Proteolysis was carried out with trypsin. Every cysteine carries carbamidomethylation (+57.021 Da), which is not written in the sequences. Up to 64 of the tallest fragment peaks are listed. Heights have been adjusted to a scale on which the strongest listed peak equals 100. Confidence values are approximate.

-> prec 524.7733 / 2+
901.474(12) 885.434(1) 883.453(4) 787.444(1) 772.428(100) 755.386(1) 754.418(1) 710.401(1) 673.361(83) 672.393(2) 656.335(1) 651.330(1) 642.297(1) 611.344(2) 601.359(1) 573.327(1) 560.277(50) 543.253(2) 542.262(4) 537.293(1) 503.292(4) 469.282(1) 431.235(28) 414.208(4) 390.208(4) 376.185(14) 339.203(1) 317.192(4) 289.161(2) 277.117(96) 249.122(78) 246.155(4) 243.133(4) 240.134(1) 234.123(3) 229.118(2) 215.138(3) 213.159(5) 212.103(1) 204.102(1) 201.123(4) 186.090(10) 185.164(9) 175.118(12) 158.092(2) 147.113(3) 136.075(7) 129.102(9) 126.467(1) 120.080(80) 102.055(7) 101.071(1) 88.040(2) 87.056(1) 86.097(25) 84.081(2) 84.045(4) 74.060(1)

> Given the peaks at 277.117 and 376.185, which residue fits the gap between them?
The residue matching the gap of 99.068 is valine (V), residue mass 99.068.

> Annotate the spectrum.
  84.045 imm. E-H2O
  86.097 imm. L/I
  87.056 imm. N
  102.055 imm. E
  120.080 imm. F
  158.092 y1-NH3
  175.118 y1
  185.164 internal-VL-CO
  201.123 internal-EV-CO
  213.159 internal-VL
  215.138 internal-LE-CO
  229.118 internal-EV
  243.133 internal-LE
  246.155 y2
  249.122 a2
  277.117 b2
  317.192 y3
  376.185 b3
  414.208 y4-NH3
  431.235 y4
  542.262 y5-H2O
  543.253 y5-NH3
  560.277 y5
  656.335 y6-NH3
  673.361 y6
  754.418 y7-H2O
  772.428 y7
  883.453 y8-H2O
  901.474 y8

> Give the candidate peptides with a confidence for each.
{"FEVLENAAR": "99%"}

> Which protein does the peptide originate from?
Uncharacterized protein (SMACR_08508, A0A8S8ZRS7), residues 51 to 59.